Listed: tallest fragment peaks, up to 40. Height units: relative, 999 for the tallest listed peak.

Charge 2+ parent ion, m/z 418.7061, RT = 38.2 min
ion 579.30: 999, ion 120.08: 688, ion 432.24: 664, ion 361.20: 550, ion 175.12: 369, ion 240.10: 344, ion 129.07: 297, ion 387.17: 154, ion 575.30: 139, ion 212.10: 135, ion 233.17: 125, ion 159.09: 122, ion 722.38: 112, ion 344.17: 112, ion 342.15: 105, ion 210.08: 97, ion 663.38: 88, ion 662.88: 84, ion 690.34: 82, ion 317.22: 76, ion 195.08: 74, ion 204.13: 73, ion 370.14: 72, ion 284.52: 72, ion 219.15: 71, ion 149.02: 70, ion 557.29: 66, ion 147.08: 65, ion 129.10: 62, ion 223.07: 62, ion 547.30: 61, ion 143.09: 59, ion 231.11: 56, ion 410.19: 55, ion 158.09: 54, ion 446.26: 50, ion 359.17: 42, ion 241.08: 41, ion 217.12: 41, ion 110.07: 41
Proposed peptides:
  EQFAWR	98%
Modifications: none
Elemental formula: C39H53N11O10
Monoisotopic mass: 835.3977 Da
Precursor mass error: -0.0 ppm
Residues the ladder does not order: E1-Q2
Assignments: immonium F at 120.08 | y1-17 at 158.09 | immonium W at 159.09 | y1 at 175.12 | b2-18 at 240.10 | b2-17 at 241.08 | y2-17 at 344.17 | y2 at 361.20 | b3-18 at 387.17 | p-17^2+ at 410.19 | y3 at 432.24 | y4 at 579.30 | y5-17 at 690.34

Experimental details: Species of origin: Homo sapiens. The protease used was trypsin. Fragmentation type: HCD.